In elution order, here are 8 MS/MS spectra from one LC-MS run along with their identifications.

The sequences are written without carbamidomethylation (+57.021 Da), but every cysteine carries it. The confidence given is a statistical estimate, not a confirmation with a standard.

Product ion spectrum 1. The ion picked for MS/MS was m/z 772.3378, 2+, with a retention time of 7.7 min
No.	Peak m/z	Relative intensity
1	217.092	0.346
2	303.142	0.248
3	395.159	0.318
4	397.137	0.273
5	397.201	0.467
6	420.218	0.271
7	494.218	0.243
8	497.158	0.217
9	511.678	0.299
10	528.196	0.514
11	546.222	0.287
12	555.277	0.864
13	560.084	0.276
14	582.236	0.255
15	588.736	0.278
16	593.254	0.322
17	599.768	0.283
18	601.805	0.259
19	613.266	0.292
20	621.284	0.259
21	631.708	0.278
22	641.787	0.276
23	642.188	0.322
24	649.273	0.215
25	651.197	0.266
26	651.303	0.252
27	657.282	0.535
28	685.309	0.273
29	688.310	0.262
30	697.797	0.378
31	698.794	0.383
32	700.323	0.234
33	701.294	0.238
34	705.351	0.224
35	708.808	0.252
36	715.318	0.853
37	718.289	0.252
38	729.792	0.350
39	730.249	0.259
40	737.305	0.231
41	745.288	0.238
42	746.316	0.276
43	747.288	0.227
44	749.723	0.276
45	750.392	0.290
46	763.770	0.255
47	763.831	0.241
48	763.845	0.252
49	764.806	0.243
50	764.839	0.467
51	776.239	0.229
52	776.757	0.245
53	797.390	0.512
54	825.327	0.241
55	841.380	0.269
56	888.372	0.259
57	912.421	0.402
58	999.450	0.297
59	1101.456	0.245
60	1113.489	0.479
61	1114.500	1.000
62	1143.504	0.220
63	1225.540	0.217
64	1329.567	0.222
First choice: NTSQNSDLEGTSYK
Reliability: 0.99
PTMs: none | Chemical formula: C62H98N18O28
Labelled peaks:
397.20,y3+
555.28,y5+
797.39,y7+
912.42,y8+
999.45,y9+
1113.49,y10+
621.28,y11++
715.32,y13++
747.29,b7+
528.20,b5-NH3+
730.25,b7-NH3+
763.83,p-NH3++

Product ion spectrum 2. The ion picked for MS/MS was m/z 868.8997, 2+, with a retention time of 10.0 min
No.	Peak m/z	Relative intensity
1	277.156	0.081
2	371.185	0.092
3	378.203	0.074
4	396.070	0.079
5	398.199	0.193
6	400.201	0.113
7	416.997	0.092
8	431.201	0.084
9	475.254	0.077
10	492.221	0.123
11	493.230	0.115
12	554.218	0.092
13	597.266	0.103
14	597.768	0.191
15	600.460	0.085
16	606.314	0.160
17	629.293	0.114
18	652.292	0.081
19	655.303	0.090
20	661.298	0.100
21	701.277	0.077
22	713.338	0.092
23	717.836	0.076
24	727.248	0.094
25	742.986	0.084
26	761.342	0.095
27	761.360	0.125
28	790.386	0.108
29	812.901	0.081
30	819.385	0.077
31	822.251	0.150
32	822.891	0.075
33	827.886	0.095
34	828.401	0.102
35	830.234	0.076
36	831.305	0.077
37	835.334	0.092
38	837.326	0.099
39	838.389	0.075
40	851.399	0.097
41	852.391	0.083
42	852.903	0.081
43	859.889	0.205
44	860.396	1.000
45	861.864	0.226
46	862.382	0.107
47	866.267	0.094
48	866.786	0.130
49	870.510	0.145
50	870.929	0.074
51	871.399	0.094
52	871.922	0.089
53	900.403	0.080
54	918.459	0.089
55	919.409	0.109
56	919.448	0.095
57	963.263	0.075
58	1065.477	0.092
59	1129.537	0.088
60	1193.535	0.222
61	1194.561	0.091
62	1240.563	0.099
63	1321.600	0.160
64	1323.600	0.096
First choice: QSSIQQM[+15.9949]QNAIDTEK
Reliability: 0.99
PTMs: oxidation on M7 | Chemical formula: C69H117N21O29S
Labelled peaks:
492.22,y4+
790.39,y7+
918.46,y8+
1065.48,y9+
1193.54,y10+
597.27,y10++
1321.60,y11+
661.30,y11++
717.84,y12++
761.36,y13++
1129.54,y10-CH4SO+
652.29,y11-H2O++
398.20,b4-H2O+
655.30,b6-NH3+
859.89,p-H2O++
860.40,p-NH3++

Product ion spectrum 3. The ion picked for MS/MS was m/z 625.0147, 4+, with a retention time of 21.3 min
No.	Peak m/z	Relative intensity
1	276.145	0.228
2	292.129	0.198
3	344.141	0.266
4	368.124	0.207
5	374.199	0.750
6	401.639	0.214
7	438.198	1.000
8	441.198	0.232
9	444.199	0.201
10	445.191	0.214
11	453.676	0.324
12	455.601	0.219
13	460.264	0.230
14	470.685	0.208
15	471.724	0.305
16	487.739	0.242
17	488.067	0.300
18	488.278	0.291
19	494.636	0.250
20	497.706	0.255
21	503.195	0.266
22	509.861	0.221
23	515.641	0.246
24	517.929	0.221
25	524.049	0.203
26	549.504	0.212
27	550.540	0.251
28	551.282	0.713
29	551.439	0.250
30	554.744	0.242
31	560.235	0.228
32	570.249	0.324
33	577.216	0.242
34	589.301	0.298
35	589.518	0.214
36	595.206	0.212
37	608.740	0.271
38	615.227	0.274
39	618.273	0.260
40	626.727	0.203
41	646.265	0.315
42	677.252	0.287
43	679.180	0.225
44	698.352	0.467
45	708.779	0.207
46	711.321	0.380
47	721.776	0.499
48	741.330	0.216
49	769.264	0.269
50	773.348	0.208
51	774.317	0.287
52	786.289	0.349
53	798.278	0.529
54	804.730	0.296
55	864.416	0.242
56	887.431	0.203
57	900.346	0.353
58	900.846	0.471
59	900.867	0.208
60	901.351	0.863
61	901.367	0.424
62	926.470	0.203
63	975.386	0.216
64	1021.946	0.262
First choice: SDKGEEQCQDHQELDFISGM[+15.9949]K
Reliability: 0.90
PTMs: oxidation on M20 | Chemical formula: C101H157N29O41S2
Labelled peaks:
438.20,y4+
551.28,y5+
276.15,y5++
698.35,y6+
926.47,y8+
646.27,b6+
774.32,b7+
721.78,b12++
786.29,b13++
900.35,b15++
374.20,y4-CH4SO+
773.35,y13-H2O++
900.85,b15++ isotope
901.35,b15++ 2nd isotope

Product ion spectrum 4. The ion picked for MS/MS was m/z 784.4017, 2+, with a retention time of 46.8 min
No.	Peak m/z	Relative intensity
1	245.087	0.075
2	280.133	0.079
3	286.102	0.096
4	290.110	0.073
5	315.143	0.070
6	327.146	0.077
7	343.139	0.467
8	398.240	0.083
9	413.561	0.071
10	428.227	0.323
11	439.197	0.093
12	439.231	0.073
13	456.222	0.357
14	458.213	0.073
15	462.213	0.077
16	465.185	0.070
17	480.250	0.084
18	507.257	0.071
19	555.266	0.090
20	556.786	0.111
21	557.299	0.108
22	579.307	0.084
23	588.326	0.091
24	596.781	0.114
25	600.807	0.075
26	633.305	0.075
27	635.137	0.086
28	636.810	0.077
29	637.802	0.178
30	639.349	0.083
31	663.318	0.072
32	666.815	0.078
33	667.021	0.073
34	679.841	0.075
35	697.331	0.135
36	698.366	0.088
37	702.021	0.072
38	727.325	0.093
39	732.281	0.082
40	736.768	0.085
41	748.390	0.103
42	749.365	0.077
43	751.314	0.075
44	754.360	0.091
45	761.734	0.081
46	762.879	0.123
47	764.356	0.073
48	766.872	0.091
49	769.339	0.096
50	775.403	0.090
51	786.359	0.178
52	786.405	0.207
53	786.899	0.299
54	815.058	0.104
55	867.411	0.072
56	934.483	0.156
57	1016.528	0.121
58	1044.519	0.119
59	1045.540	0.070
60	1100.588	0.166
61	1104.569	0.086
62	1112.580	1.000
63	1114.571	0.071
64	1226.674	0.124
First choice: NPMIPAENIENVVK
Reliability: 0.90
PTMs: none | Chemical formula: C68H114N18O22S
Labelled peaks:
588.33,y5+
1112.58,y10+
343.14,b3+
456.22,b4+
439.20,b4-NH3+
315.14,a3+
428.23,a4+
439.23,internal-PMIP

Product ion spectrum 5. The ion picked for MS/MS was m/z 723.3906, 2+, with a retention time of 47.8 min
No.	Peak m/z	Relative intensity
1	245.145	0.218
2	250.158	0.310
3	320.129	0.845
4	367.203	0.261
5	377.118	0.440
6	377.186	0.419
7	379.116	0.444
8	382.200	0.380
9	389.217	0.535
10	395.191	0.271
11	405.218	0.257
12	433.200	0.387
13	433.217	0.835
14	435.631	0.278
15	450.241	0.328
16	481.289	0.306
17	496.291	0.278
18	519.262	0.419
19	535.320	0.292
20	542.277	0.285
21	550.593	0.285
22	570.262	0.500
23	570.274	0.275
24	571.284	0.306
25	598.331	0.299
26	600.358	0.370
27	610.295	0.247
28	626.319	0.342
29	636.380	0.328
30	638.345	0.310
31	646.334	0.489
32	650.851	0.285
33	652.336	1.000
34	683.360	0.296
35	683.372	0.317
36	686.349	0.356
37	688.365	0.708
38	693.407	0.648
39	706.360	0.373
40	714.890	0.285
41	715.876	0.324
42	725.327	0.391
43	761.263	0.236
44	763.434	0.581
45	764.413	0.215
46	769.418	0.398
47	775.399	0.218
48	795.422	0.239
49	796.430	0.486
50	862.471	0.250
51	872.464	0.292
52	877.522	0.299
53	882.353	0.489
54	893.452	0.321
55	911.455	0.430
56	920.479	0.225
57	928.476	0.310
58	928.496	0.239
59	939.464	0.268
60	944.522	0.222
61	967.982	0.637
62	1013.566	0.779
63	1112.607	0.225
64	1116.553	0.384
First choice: [-17.0265]-QHAIHIIDFGLAK
Reliability: 0.90
PTMs: cyclisation to pyroglutamate on the N-terminus | Chemical formula: C68H104N18O17
Labelled peaks:
535.32,y5+
763.43,y7+
1013.57,y9+
320.13,b3+
433.22,b4+
570.27,b5+
683.36,b6+
796.43,b7+
911.46,b8+
893.45,b8-H2O+
542.28,a5+
714.89,p-NH3++
389.22,internal-FGLA

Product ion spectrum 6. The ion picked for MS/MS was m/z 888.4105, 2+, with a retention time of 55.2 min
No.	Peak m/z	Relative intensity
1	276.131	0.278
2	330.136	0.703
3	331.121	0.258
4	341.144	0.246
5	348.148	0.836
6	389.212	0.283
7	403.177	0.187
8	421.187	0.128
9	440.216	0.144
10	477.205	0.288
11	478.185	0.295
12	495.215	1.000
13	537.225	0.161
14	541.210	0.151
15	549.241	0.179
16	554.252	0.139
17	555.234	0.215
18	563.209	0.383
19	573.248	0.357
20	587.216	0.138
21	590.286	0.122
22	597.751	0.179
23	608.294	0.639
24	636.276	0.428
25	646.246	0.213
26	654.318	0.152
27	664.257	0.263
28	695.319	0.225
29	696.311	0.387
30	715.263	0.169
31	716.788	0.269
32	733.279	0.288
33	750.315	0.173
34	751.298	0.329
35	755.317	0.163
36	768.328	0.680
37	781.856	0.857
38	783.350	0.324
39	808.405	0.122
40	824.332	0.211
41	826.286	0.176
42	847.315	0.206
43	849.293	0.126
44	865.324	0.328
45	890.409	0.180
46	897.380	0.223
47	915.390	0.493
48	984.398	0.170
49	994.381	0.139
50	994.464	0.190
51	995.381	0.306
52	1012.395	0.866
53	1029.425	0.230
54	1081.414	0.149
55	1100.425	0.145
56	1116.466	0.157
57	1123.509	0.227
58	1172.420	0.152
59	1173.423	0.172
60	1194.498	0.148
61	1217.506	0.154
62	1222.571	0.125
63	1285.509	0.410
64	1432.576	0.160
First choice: VNPDQVEADIGNYWR
Reliability: 0.90
PTMs: none | Chemical formula: C78H114N22O26
Labelled peaks:
695.32,y5+
808.41,y6+
994.46,y8+
1123.51,y9+
1222.57,y10+
781.86,y13++
554.25,b5+
537.23,b5-NH3+

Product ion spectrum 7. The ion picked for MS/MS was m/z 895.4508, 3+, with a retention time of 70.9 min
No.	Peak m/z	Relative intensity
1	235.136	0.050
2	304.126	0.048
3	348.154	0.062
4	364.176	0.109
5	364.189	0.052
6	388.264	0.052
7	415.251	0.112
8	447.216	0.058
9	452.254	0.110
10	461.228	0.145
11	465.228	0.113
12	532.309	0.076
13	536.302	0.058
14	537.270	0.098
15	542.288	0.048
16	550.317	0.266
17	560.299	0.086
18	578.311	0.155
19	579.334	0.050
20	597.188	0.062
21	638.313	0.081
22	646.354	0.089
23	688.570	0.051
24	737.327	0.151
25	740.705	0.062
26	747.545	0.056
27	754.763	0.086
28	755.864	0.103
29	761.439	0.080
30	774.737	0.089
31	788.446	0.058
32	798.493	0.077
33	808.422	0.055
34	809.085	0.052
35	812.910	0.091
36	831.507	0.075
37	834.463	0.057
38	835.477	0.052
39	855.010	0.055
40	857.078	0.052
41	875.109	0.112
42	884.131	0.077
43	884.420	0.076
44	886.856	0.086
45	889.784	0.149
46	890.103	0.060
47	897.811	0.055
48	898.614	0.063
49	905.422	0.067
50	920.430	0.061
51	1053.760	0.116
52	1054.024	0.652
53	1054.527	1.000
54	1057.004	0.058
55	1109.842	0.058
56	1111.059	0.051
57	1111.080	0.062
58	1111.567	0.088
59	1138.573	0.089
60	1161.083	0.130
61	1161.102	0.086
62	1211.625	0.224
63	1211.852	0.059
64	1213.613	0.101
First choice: VYTTLPICILHVVNNDTMEQVPK
Reliability: 0.90
PTMs: only the fixed ones | Chemical formula: C119H194N30O36S2
Labelled peaks:
755.86,y13++
1054.02,y18++
1161.10,y20++
1211.63,y21++
364.19,b3+
465.23,b4+
578.31,b5+
788.45,b7+
447.22,b4-H2O+
560.30,b5-H2O+
550.32,a5+
889.78,p-NH3+++
1054.53,y18++ isotope

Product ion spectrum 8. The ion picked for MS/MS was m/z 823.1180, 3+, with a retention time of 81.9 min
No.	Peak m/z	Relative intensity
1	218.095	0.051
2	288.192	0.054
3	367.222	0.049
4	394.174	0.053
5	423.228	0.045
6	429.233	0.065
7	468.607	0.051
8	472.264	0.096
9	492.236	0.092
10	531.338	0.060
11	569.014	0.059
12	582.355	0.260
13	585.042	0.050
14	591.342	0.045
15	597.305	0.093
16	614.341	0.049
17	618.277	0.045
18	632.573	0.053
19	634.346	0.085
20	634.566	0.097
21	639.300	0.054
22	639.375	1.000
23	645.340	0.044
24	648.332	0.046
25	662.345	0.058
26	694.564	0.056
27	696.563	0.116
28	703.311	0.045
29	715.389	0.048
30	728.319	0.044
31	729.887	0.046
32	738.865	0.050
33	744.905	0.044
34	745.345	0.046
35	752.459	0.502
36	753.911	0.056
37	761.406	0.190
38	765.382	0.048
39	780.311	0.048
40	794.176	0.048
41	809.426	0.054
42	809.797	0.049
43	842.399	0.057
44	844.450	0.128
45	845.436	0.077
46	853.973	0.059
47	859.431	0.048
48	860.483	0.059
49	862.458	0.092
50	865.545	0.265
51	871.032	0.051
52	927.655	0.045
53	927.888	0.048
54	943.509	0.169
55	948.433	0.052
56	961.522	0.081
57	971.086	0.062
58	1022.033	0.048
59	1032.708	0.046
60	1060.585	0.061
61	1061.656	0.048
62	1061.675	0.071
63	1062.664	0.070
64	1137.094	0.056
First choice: FSSAVGLVTVVECGPVLLGPPLAGK
Reliability: 0.90
PTMs: only the fixed ones | Chemical formula: C113H187N27O32S
Labelled peaks:
582.36,y6+
639.38,y7+
752.46,y8+
865.55,y9+
1061.68,y11+
531.34,y11++
753.91,y15++
853.97,y17++
492.24,b5+
662.35,b7+
761.41,b8+
862.46,b9+
961.52,b10+
1060.59,b11+
744.91,y15-H2O++
844.45,b9-H2O+
943.51,b10-H2O+
634.35,a7+
429.23,internal-TVVE

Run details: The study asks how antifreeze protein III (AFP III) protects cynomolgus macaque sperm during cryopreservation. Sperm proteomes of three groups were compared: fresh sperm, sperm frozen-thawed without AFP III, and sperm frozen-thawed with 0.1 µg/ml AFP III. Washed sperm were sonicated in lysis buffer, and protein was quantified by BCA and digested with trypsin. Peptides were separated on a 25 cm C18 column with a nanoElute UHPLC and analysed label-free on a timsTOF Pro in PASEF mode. Conditions of this sample: organism: Macaca fascicularis; material: sperm. Proteins were proteolysed with trypsin. Data acquired on timsTOF Pro.